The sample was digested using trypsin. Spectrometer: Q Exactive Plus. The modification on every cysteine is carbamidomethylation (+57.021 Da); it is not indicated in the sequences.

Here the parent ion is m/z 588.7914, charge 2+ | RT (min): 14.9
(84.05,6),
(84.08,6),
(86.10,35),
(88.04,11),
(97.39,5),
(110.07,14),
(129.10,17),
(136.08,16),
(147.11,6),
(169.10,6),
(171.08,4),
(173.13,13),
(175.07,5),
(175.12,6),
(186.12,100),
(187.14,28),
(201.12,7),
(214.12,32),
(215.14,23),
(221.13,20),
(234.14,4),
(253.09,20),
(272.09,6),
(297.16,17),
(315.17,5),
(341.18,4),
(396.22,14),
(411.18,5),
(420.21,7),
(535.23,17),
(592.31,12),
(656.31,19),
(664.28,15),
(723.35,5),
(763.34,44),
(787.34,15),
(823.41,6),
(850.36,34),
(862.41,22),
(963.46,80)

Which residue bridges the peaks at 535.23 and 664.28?
A residue mass of 129.04, that of glutamate (E), matches the observed gap of 129.05.

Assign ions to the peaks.
a(2) 186.12, y(9) 963.46, y(7) 763.34, b(2) 214.12, y(8) 862.41, b(3)-H2O 297.16, y(1)-H2O 129.10, y(5) 535.23, y(6) 664.28, b(4)-H2O 396.22, internal VT-CO 173.13, internal VT 201.12, y(4) 420.21, y(1) 147.11, immonium E-H2O 84.05, immonium K-NH3 84.08, b(3) 315.17, y(2) 234.14

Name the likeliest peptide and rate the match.
NVTVVEN(deam)GESK [0.99]

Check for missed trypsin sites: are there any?
There are none.

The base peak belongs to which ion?
The peak at m/z 186.12 is the ion a(2), which here means the first 2 residues (NV), charge 1+, minus CO.